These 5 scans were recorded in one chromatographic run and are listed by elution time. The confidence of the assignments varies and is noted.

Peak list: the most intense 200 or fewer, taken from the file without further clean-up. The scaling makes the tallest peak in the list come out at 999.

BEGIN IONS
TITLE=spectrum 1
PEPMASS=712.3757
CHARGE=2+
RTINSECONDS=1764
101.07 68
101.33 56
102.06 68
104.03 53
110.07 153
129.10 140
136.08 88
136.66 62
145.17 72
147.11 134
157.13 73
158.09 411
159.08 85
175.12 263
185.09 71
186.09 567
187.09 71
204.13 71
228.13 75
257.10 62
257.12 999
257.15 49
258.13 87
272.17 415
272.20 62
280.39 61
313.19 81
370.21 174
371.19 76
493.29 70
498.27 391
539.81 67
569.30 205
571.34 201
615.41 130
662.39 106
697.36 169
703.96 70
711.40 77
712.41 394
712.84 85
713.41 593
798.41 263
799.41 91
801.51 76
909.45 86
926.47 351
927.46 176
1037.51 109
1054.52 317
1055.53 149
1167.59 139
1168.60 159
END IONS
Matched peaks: 257.12 (b3), 186.09 (b2), 272.17 (y2), 158.09 (a2), 498.27 (b5), 926.47 (b9), 1054.52 (y9), 175.12 (y1), 798.41 (y7), 569.30 (y5), 370.21 (b4), 697.36 (y6), 1055.53 (y9 13C), 799.41 (y7 13C), 258.13 (b3 13C), 909.45 (b9-NH3), 313.19 (internal-ALQ), 187.09 (b2 13C), 102.06 (imm E), 101.07 (imm Q)
Possible peptides: {"[Carbamidomethyl]-GAALQQTQAPEPR": 0.75}

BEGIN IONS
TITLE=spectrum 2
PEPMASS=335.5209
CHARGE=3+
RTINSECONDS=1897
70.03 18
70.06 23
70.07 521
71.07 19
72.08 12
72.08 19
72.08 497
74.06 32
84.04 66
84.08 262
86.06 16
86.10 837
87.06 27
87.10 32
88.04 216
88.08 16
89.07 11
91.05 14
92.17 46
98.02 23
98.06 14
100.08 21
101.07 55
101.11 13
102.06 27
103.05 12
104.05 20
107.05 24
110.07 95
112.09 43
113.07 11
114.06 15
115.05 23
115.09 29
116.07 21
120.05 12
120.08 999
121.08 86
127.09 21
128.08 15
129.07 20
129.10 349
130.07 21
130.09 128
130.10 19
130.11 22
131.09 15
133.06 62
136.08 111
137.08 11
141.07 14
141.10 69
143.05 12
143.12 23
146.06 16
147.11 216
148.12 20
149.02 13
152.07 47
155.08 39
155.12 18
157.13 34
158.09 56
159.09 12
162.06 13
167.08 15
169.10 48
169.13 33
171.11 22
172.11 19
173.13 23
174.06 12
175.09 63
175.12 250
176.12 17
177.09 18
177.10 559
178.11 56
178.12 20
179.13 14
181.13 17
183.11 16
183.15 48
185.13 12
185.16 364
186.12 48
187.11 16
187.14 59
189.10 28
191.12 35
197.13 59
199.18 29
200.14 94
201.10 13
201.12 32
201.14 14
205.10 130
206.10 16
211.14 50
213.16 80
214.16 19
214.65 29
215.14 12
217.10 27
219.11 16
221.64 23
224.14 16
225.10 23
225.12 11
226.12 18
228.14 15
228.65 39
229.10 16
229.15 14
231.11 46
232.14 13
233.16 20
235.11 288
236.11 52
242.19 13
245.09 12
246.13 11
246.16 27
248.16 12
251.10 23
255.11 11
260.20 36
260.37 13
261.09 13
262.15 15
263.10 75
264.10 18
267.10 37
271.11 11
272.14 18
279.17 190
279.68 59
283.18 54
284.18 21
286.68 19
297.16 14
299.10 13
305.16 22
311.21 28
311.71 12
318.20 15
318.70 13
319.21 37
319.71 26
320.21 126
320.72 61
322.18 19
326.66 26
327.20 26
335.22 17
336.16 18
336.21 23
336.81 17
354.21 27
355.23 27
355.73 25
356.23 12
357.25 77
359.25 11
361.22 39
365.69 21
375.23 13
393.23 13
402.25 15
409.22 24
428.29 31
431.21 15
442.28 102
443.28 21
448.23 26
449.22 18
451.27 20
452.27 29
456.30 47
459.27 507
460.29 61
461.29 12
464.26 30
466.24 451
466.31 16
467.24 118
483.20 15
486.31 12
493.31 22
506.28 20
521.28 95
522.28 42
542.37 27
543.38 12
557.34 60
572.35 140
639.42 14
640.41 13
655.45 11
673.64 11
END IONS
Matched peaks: none
Possible peptides: no confident match

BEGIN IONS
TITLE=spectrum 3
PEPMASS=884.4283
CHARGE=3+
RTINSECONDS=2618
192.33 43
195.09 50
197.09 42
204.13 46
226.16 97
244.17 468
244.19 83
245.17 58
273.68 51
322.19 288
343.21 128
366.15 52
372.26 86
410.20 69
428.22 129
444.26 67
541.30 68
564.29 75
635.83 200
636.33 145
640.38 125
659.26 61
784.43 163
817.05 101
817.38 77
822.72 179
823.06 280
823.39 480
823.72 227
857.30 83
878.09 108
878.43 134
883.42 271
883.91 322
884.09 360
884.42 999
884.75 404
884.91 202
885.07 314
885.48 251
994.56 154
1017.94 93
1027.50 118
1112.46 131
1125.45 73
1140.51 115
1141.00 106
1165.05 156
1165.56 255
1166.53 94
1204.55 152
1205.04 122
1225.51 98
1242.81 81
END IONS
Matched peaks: 884.42 (parent+++), 823.39 (y13++), 244.17 (y2), 322.19 (b3), 823.06 (y21+++), 1165.56 (y20++), 635.83 (y10++), 1204.55 (b21++), 636.33 (y10++ 13C), 1140.51 (b20++), 1141.00 (b20++ 13C), 226.16 (y2-H2O), 372.26 (y3), 564.29 (b6), 245.17 (y2 13C), 195.09 (internal-HG)
Possible peptides: {"LAHGGQVN[Deamidated]LDMEDHRDEDFVKPK": 0.40, "LAHGGQVNLDMEDHRDEDFVKPK with an M+1 precursor": 0.35, "LAHGGQ[Deamidated]VNLDMEDHRDEDFVKPK": 0.05}

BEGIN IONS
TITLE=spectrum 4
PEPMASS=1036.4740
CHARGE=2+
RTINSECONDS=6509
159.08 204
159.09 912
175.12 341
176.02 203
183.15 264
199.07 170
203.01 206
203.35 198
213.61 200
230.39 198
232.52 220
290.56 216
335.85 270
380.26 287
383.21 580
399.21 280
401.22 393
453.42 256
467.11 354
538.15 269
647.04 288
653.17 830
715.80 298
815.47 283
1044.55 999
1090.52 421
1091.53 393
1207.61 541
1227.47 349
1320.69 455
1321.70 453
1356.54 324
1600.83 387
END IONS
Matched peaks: 1044.55 (y10), 653.17 (b5), 1207.61 (y11), 1320.69 (y12), 1321.70 (y12 13C), 467.11 (b3), 175.12 (y1), 399.21 (internal-PMAV)
Possible peptides: {"C[Pyro-carbamidomethyl]YC[Carbamidomethyl]ADVIYPMAVVATAER": 0.40}

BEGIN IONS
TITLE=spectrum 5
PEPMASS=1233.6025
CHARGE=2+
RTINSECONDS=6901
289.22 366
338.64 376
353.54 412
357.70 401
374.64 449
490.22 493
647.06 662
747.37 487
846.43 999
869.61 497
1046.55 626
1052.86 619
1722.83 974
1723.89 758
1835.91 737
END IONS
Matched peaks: 846.43 (y8), 1046.55 (y10), 490.22 (y4), 747.37 (y7)
Possible peptides: {"NAADM[Oxidation]ILLDDNFASIVTGVEQ[Deamidated]GR": 0.55}

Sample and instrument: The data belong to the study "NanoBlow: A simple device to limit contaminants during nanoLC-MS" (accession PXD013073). Biological source: Mus musculus. Sample conditions: material: brain tryptic digest; dose: 100 ng peptide injected. The peptides come from proteins digested with trypsin. Acquired on Q Exactive with HCD.